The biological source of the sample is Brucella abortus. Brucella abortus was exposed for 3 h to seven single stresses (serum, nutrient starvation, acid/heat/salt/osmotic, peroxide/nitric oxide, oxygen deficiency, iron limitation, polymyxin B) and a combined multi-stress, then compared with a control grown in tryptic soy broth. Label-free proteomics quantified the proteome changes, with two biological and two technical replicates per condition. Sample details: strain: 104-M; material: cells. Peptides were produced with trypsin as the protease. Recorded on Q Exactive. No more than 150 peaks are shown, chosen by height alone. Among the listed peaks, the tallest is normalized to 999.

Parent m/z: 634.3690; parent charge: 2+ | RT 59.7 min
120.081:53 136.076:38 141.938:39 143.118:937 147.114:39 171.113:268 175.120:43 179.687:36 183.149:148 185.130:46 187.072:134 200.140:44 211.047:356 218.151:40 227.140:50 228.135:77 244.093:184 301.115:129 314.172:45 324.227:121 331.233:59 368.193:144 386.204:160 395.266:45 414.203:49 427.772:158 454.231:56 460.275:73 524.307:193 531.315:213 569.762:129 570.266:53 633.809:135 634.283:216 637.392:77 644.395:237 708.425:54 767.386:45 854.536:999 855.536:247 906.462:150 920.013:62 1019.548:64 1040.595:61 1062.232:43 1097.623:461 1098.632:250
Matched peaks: 147.114 y1 +K; 218.151 y2 +A; 331.233 y3 +L; 460.275 y4 +E; 531.315 y5 +A; 644.395 y6 +I; 854.536 y8 +PI; 427.772 y8^2; 1040.595 y10 +GE; 1097.623 y11 +G; 171.113 b2 +GI; 228.135 b3 +G; 414.203 b5 +GE; 143.118 a2; 200.140 a3; 386.204 a5; 185.130 int(IA); 187.072 int(GE); 244.093 int(GGE); 314.172 int(IAE); 324.227 int(PII); 395.266 int(PIIA); 524.307 int(PIIAE); 637.392 int(PIIAEL); 855.536 y8 isotope; 1098.632 y11 isotope
Top hit: GIGGEPIIAELAK (99%)
Modified residues: none; Theoretical neutral mass: 1266.7184 Da; Share of listed intensity explained: 72%; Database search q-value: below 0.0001; Protein match: Hypothetical FtsK, cell division protein (BruAb2_0694, Q577T3); Protein positions: 450-462; Order not fixed by the main ion series: G1-I2, G4-E5, P6-I7